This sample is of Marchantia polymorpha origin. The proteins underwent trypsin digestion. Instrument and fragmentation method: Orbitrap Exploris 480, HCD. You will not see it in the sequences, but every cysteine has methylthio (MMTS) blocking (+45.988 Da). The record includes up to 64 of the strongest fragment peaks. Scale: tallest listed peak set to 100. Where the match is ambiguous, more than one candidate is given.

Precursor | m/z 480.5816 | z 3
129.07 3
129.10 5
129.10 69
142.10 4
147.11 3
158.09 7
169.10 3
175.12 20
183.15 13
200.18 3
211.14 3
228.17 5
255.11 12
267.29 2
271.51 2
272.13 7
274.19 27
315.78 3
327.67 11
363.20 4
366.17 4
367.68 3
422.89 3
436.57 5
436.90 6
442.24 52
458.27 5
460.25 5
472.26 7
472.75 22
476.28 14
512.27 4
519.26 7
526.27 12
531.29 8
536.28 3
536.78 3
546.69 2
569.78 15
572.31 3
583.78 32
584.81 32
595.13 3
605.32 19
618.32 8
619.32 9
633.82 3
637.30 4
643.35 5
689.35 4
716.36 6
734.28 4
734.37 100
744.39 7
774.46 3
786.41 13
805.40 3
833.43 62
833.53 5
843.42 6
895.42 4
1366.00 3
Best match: DRPERPASAGEVR
Confidence: firm, 99%
Modifications: none; Calculated monoisotopic mass: 1438.7277 Da; Cleavages seen: 10 of 12; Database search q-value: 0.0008; Measured neutral mass: 1438.723 Da; Order not fixed by the main ion series: D1-R2, E4-R5
Fragment assignments: 175.12 [y1]; 274.19 [y2]; 460.25 [y4]; 531.29 [y5]; 618.32 [y6]; 689.35 [y7]; 786.41 [y8]; 536.28 [y10++]; 584.81 [y11++]; 272.13 [b2]; 327.67 [b5++]; 519.26 [b10++]; 583.78 [b11++]; 158.09 [y1-NH3]; 442.24 [y4-H2O]; 255.11 [b2-NH3]; 637.30 [b5-NH3]; 367.68 [b6-NH3++]; 129.07 [internal AG]; 169.10 [internal PA]; 536.78 [y10++ 13C]
Probably mixed in: KVEELTSR, charge 2, m/z 481.27; its peaks: 228.17 [b2]; 363.20 [y3]; 476.28 [y4]; 605.32 [y5]; 734.37 [y6]; 833.43 [y7]